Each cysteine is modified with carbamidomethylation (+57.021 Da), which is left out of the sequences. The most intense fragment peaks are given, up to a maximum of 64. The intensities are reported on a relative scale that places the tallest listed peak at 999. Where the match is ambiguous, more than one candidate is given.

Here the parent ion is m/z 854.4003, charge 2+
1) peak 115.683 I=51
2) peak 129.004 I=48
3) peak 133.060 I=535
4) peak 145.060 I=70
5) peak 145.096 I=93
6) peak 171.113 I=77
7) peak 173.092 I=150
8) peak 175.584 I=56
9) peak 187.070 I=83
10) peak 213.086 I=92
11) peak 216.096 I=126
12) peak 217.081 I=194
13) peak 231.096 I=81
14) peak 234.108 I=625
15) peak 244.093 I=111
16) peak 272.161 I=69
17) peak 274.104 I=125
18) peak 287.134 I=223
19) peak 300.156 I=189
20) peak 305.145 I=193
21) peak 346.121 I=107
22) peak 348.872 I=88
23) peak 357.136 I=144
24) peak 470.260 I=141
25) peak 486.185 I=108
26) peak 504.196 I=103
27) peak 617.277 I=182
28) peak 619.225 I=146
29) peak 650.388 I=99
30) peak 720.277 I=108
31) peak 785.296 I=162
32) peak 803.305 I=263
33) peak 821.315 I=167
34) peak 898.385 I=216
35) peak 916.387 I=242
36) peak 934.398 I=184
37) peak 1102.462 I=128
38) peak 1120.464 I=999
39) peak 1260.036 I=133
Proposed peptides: {"SGETEDTTIADIAVATN": 0.99}
PTMs: none
Monoisotopic mass: 1706.7847 Da
Precursor mass error: +0.8 ppm
Intensity explained: 81%
Backbone bonds with an ion: 11 of 16
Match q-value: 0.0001
From protein: Enolase (eno, O69174)
Precursor neutral mass: 1706.786 Da
Cleavage: one end was not made by the enzyme
Identified fragments:
1120.464: b11
234.108: y2
133.060: y1
803.305: b8-H2O
916.387: b9-H2O
287.134: y3-H2O
217.081: y2-NH3
305.145: y3
300.156: internal IAD
934.398: b9
821.315: b8
173.092: internal AT
619.225: b6
357.136: b4-H2O
1102.462: b11-H2O
216.096: y2-H2O
274.104: b3
486.185: b5-H2O
720.277: b7
346.121: internal TED
504.196: b5
145.096: internal AT-CO
213.086: internal ET-H2O
187.070: internal GE
231.096: internal ET
171.113: internal AV
145.060: b2
272.161: internal VAT

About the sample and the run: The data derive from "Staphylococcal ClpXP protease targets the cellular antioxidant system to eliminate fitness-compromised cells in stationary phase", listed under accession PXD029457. Taxonomy: Staphylococcus aureus. Cleaved with trypsin. The measurements were made on Orbitrap Fusion Lumos.